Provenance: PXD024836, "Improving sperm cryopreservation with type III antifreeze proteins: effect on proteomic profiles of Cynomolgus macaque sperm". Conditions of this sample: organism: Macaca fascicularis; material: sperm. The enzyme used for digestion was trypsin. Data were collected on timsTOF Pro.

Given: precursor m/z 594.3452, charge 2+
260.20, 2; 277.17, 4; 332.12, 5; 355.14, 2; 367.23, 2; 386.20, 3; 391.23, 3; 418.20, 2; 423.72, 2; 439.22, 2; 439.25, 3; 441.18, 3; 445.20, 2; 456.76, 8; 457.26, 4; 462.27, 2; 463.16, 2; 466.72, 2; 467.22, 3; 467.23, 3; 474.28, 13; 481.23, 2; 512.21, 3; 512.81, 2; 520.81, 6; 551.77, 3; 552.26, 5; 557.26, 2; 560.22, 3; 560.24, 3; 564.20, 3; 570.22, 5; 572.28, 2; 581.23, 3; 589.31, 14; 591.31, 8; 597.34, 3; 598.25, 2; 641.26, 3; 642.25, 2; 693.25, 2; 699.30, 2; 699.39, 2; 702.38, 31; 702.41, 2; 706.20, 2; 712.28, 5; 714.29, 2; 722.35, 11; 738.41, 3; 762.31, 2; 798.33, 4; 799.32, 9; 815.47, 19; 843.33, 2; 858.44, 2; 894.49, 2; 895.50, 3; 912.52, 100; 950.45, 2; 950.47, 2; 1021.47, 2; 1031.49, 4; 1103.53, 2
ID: FKPLLDWLR 99%
Calculated mass: 1186.6863 Da
Precursor mass error: -8.8 ppm
Matched intensity: 57%
Cleavages seen: 6 of 8
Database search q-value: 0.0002
Precursor neutral mass: 1186.676 Da
Termini: one end was not made by the enzyme
What each peak is:
439.25 internal PLLD
456.76 y7²⁺
457.26 y3-NH3
474.28 y3
520.81 y8²⁺
572.28 y4-NH3
589.31 y4
702.38 y5
738.41 internal PLLDWL
815.47 y6
895.50 y7-NH3
912.52 y7